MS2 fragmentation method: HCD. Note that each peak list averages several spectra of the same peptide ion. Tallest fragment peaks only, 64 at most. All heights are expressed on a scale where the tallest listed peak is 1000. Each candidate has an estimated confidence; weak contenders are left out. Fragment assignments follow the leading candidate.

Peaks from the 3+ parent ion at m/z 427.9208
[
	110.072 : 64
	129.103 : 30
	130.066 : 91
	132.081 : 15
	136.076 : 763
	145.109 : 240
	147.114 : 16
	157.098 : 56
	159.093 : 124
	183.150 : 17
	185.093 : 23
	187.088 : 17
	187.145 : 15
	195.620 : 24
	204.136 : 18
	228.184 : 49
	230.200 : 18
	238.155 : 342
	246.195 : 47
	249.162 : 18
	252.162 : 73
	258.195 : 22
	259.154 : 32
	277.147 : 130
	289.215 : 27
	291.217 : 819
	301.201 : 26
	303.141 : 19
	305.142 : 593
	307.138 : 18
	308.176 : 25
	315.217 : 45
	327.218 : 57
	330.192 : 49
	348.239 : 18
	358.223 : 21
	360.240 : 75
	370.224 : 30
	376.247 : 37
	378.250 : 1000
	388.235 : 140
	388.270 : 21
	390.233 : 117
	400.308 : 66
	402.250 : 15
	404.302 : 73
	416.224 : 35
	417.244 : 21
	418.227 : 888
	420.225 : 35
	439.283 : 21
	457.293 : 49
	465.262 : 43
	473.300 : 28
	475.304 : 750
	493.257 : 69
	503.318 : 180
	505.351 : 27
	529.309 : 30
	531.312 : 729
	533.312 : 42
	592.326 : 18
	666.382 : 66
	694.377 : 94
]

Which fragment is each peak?
136.076 Y immonium; 145.109 tag ion; 157.098 internal PS-28; 185.093 internal PS; 238.155 y3^2; 277.147 a1; 291.217 y1; 305.142 b1; 360.240 y2-18; 378.250 y2; 390.233 a2; 418.227 b2; 457.293 y3-18; 475.304 y3; 503.318 a3; 531.312 b3; 666.382 a4; 694.377 b4

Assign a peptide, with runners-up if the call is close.
[iTRAQ4plex]-C[Carbamidomethyl]LIYIPSK[iTRAQ4plex]
Confidence in the match: very strong, 99%

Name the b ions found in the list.
b1, b2, b3 and b4.

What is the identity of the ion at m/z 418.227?
m/z 418.227: b2, the first 2 residues (CL), charge 1+.

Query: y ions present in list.
y1, y2 and y3.